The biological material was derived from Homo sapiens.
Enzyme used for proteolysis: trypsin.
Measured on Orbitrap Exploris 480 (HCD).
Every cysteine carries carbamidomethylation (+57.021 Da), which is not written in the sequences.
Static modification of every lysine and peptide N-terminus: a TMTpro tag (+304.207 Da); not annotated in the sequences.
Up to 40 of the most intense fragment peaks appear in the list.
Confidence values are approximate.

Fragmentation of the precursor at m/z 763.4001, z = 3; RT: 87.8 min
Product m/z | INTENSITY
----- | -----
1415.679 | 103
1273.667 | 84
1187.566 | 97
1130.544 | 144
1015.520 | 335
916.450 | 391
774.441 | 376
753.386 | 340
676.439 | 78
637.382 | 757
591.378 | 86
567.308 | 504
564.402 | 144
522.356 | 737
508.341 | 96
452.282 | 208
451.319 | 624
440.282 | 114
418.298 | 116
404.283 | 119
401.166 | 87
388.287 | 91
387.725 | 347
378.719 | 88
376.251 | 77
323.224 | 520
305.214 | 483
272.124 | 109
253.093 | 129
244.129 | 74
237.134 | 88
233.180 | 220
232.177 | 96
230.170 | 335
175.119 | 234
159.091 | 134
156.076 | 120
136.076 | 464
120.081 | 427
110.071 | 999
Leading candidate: FN[Deamidated]WYVDGVEVHN[Deamidated]AK
Estimated confidence: 99%
Modifications: deamidation on N2 and deamidation on N12 | Theoretical neutral mass: 2287.1770 Da | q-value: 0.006 | Measured neutral mass: 2287.178 Da | Stretches of unproven order: V8-E9
Fragment assignments: 110.071: immonium H | 120.081: immonium F | 136.076: immonium Y | 159.091: immonium W | 237.134: internal-VH | 253.093: internal-HN[Deamidated] | 272.124: internal-VDG | 305.214: whole tag | 387.725: y(4)++ | 401.166: internal-DGVE | 451.319: y(1) | 452.282: b(1) | 522.356: y(2) | 567.308: b(2) | 637.382: y(3) | 753.386: b(3) | 774.441: y(4) | 916.450: b(4) | 1015.520: b(5) | 1130.544: b(6) | 1187.566: b(7) | 1273.667: y(9) | 1415.679: b(9)